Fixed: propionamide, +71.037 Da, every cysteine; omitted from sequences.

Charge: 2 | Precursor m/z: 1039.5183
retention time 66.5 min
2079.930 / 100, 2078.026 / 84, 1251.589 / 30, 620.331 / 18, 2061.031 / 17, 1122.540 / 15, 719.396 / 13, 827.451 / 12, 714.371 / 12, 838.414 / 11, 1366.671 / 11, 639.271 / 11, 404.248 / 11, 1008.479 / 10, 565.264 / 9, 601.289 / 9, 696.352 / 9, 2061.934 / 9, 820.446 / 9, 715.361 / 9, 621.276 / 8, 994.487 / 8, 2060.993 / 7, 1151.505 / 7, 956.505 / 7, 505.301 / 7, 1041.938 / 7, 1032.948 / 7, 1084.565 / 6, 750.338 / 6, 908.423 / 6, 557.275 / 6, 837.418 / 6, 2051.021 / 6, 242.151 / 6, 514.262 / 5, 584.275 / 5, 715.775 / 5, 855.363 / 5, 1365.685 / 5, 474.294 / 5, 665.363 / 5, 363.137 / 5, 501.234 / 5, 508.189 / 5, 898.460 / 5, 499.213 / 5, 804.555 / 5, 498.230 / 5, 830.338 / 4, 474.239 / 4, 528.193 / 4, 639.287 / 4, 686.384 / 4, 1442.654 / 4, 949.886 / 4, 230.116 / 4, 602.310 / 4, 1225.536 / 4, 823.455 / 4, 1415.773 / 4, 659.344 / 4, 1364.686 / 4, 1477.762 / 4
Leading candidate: ELETQLLEQCTVDTSVAK, probability 99%
Modified residues: only the fixed ones; Elemental formula: C87H148N22O34S; Source protein: Actin-related protein 10 (ACTR10, Q9NZ32); Residues: 174-191; Protein's organism: Homo sapiens; Observed mass: 2077.022 Da; Stretches of unproven order: E1-Q5, S15-K18
Peak assignments: [(1251.589, "y11"), (620.331, "y6"), (1122.540, "y10"), (719.396, "y7"), (827.451, "b7"), (714.371, "b6"), (404.248, "y4"), (601.289, "b5"), (696.352, "b6-H2O"), (820.446, "y8"), (994.487, "y9"), (956.505, "b8"), (505.301, "y5"), (1084.565, "b9"), (1365.685, "y12 isotope"), (602.310, "y6-H2O"), (1364.686, "y12"), (1477.762, "y13")]
Looks chimeric with: M(ox)SQYLESM(ox)QIGDTIEFR [z=2] - b3 363.137, b5 639.287, y5 665.363, y7 837.418, b7 855.363

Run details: Organism: Homo sapiens. Experimental condition: material: cerebral cortex; clinical group: Alzheimer disease; extract: sarkosyl-insoluble fraction. The proteins had been digested by trypsin. Spectra from timsTOF Pro.